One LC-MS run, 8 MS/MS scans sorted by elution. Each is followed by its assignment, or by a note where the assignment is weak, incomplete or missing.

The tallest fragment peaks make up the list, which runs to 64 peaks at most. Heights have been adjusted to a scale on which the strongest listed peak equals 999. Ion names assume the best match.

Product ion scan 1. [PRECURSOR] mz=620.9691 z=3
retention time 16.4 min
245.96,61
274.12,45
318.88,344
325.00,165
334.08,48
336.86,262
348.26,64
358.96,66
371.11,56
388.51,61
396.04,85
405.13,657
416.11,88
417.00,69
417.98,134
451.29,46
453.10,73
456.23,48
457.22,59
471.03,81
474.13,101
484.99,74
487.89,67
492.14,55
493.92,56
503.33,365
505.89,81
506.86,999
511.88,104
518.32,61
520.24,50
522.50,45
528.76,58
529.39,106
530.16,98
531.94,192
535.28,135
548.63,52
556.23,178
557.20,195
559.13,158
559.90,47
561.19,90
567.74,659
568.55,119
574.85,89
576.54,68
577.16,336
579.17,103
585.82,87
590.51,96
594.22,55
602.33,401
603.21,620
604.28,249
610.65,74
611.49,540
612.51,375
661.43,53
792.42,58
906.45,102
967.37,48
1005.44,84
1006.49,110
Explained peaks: no assignments
Best hit: no peptide assigned

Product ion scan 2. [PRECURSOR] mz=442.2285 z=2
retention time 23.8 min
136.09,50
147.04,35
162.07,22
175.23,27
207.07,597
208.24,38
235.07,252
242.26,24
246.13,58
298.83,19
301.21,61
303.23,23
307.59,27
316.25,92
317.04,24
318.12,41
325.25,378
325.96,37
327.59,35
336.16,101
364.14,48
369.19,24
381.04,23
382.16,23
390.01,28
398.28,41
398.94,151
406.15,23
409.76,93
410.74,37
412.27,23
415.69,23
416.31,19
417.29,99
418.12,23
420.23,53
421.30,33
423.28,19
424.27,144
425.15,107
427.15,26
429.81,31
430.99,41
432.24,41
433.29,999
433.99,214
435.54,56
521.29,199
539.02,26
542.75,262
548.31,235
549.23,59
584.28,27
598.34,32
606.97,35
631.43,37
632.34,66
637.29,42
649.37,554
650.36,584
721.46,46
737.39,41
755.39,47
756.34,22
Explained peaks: y1 147.04; y2 303.23; y3 417.29; y4 548.31; y5 649.37; y5^2+ 325.25; y6^2+ 398.94; b2 235.07; b3 336.16; b6 737.39; y5-H2O 631.43; y5-NH3 632.34; y5-H2O^2+ 316.25; b3-H2O 318.12; a2 207.07; prec-H2O^2+ 433.29; prec-NH3^2+ 433.99; y3 iso1 418.12; y4 iso1 549.23
Best hit: SFTMNRK - good
Intensity explained: 60% | Bonds covered: 6 of 6

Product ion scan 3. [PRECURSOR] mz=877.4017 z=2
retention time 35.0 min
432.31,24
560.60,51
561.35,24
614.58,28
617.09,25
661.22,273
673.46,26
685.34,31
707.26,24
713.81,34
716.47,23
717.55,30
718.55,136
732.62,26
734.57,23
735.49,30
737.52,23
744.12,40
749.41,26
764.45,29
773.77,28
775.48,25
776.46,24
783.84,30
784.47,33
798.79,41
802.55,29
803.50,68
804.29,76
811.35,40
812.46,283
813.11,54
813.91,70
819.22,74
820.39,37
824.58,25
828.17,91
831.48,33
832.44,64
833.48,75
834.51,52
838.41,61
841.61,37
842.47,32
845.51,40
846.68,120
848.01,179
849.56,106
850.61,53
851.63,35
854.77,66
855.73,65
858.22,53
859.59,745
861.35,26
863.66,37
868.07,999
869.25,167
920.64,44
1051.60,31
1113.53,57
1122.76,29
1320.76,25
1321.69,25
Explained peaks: no assignments
Best hit: no confident match

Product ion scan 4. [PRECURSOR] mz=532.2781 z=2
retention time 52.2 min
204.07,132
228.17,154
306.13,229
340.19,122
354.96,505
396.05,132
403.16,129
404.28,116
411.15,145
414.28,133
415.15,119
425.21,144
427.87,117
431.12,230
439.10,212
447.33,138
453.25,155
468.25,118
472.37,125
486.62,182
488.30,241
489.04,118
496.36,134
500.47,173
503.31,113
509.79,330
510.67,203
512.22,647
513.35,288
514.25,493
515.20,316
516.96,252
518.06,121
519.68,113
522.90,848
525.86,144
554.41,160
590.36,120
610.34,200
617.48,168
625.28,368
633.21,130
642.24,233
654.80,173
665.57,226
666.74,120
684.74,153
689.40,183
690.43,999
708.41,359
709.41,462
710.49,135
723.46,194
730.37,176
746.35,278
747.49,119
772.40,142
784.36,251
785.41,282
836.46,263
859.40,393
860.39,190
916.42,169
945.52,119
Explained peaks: y4 488.30; y5 617.48; y6 730.37; b4 447.33; b6 689.40; a3 306.13; prec-H2O^2+ 522.90
Best hit: DAFLELAER - tentative

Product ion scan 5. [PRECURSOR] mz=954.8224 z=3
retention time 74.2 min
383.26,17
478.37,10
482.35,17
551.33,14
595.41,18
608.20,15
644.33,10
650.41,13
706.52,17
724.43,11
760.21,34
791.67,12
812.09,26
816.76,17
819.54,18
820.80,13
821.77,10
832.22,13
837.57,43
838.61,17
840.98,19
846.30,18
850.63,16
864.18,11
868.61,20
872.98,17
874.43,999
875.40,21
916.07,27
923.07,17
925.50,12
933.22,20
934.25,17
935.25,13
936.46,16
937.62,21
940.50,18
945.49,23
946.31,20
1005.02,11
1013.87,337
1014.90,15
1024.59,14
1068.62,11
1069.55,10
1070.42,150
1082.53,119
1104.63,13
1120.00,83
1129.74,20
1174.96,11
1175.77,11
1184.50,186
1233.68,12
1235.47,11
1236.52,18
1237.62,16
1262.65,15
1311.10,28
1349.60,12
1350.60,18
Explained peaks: y18^2+ 1013.87; y20^2+ 1120.00; y21^2+ 1184.50; y24^2+ 1311.10; y24^3+ 874.43; b8 837.57; y19^2+ or b20^2+ 1070.42; b8 iso1 838.61
Best hit: ELPGVEVLPSDGTFYSFPGFHQVIAR - good
Intensity explained: 66% | Bonds covered: 4 of 25 | From protein: Aminotransferase (BAE27_15645, A0A1E7Z0V2) | Residues: 312-337 | Protein's organism: Acidithiobacillus caldus

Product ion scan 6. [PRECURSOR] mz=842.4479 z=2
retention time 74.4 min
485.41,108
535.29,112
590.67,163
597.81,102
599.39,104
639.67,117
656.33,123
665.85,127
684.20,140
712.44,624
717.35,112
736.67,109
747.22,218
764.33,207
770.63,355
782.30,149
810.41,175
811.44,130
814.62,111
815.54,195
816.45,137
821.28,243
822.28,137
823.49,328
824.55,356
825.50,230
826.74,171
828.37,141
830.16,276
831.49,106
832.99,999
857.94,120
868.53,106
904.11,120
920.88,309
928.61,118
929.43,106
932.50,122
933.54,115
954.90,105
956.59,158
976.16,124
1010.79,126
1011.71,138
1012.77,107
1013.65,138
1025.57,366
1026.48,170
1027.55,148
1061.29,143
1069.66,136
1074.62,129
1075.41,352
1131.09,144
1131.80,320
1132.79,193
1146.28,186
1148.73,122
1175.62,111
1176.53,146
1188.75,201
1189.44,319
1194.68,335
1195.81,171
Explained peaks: no assignments
Best hit: unassigned

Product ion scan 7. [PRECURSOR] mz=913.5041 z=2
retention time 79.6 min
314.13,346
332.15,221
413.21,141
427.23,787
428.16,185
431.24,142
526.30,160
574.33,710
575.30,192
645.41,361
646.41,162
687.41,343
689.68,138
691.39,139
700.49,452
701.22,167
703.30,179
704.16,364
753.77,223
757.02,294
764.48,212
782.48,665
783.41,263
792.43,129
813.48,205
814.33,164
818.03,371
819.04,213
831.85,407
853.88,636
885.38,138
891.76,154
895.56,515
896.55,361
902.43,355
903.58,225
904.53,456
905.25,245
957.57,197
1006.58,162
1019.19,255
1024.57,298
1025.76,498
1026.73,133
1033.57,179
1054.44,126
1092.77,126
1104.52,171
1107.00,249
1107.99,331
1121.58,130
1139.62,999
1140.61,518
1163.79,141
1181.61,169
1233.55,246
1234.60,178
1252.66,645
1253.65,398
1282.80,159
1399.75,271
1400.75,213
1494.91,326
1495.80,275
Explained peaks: no assignments
Best hit: no confident match

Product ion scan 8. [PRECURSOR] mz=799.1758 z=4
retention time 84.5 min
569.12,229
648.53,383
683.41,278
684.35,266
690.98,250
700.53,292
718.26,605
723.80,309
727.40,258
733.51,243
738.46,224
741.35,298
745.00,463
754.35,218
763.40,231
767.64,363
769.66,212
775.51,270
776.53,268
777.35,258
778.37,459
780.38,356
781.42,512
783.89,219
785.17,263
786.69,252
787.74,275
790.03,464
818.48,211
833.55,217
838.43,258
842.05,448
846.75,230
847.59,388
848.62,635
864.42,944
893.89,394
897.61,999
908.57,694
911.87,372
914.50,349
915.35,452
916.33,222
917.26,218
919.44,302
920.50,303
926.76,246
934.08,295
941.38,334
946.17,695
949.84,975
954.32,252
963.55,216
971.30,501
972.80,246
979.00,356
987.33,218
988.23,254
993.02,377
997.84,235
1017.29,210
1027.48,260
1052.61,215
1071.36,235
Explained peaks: no assignments
Best hit: unknown

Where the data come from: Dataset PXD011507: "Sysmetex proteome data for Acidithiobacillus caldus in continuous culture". The sample originates from Acidithiobacillus caldus. Conditions of this sample: strain: DSM 8584; genome: GCF_000175575.2; setting: axenic continuous culture, 38 °C; medium: Mackintosh basal salt medium with 5 mM potassium tetrathionate, pH 2.0. The protease used was trypsin. Instrument used: LTQ Orbitrap Elite. Fragmentation used: CID. Low-resolution MS/MS; allow 0.5 m/z on fragment masses.